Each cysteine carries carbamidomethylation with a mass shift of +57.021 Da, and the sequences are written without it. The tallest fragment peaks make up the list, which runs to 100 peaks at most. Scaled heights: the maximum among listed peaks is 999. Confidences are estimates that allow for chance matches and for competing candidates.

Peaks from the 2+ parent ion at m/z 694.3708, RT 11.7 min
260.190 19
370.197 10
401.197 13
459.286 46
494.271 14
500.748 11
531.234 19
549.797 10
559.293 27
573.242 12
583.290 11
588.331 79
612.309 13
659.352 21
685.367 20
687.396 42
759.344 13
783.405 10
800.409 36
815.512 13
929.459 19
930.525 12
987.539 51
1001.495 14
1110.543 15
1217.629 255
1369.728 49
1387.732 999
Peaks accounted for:
* 260.190 = y2 +IK
* 459.286 = y4 +AQ
* 588.331 = y5 +E
* 687.396 = y6 +V
* 815.512 = y7 +K
* 930.525 = y8 +D
* 987.539 = y9 +G
* 494.271 = y9^2
* 1217.629 = y11 +TE
* 401.197 = b4
* 573.242 = b6 +GD
* 800.409 = b8 +KV
* 929.459 = b9 +E
* 500.748 = b10^2 +A
* 549.797 = y10-18^2
* 1110.543 = b11-18
* 612.309 = b12-18^2
* 685.367 = precursor-18^2
* 1387.732 = precursor
Peptide call: AVTEGDKVEAQIK
Certainty: 0.99
Modifications: none
Molecular formula: C59H102N16O22
Theoretical neutral mass: 1386.7355 Da
Intensity explained: 91%
Residues whose order the peaks leave open: A1-V2, T3-E4, I12-K13

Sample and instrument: Enzymatic digestion was performed using trypsin.